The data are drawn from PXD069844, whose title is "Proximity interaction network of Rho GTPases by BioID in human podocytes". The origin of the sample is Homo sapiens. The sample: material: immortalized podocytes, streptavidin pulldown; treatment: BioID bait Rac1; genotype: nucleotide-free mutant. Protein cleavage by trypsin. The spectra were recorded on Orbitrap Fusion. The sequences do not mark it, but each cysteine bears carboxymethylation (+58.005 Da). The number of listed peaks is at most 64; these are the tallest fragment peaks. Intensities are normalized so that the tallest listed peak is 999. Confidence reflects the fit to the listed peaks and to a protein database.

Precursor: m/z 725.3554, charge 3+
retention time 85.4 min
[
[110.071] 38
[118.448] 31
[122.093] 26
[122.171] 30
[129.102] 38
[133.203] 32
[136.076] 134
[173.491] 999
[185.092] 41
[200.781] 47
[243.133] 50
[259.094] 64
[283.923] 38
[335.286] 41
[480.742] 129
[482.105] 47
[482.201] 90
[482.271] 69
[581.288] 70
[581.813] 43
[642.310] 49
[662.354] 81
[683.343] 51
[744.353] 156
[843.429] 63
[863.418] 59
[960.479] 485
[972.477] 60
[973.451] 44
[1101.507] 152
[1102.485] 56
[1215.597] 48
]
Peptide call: GHFPAAYVEELPSNAGNTATK
Confidence in the match: high
Elemental formula: C96H144N26O32 | Monoisotopic mass: 2173.0440 Da | Cleavages seen: 8 of 20 | Source protein: Nostrin (NOSTRIN, Q8IVI9) | Protein's organism: Homo sapiens | Residues the ladder does not order: G1-A6, S13-N14, A15-K21
Annotated peaks: 662.354: y7, 863.418: y9 +SN, 960.479: y10 +P, 480.742: y10++, 581.288: b6, 744.353: b7 +Y, 843.429: b8 +V, 972.477: b9 +E, 1101.507: b10 +E, 129.102: y1-H2O, 185.092: int PS, 259.094: int EE, 110.071: immonium H, 136.076: immonium Y